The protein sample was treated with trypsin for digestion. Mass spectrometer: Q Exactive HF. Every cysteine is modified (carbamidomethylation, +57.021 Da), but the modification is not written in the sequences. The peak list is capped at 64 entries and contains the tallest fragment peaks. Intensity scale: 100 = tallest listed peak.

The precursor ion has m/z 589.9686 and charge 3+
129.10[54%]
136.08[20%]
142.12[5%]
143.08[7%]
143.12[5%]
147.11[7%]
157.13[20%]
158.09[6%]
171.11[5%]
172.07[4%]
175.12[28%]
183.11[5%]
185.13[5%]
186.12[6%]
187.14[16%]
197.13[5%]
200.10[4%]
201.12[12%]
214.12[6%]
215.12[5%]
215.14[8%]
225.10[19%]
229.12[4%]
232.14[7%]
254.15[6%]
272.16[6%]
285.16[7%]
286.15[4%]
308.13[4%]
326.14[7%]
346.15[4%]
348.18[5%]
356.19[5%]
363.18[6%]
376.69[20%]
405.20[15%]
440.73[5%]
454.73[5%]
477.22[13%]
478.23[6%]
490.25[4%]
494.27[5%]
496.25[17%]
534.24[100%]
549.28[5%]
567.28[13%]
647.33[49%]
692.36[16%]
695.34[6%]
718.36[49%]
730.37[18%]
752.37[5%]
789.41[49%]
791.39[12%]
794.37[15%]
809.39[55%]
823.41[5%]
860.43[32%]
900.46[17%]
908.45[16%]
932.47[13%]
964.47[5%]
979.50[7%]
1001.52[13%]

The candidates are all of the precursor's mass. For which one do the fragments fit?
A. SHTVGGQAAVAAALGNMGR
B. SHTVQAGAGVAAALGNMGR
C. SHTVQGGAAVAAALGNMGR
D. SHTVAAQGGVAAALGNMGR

D fits best.

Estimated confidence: 99%
Matched peaks: internal AA at 143.08, internal VA-CO at 143.12, internal AL-CO at 157.13, y1-NH3 at 158.09, internal VA at 171.11, internal GN at 172.07, y1 at 175.12, internal TV-H2O at 183.11, internal AL at 185.13, internal AQ at 200.10, internal TV at 201.12, internal GGV at 214.12, y2-NH3 at 215.12, b2 at 225.10, y2 at 232.14, internal TVA-H2O at 254.15, internal TVA at 272.16, internal LGN at 285.16, b3-H2O at 308.13, b3 at 326.14, y3-NH3 at 346.15, b7(2+) at 348.18, internal ALGN at 356.19, y3 at 363.18, b8(2+) at 376.69, b9(2+) at 405.20, b10(2+) at 454.73, y4 at 477.22, b5-H2O at 478.23, b11(2+) at 490.25, b5 at 496.25, y5 at 534.24, b6-H2O at 549.28, b6 at 567.28, y6 at 647.33, b7 at 695.34, y7 at 718.36, b8 at 752.37, y8 at 789.41, b9-H2O at 791.39, b9 at 809.39, y9 at 860.43, b10 at 908.45, b11 at 979.50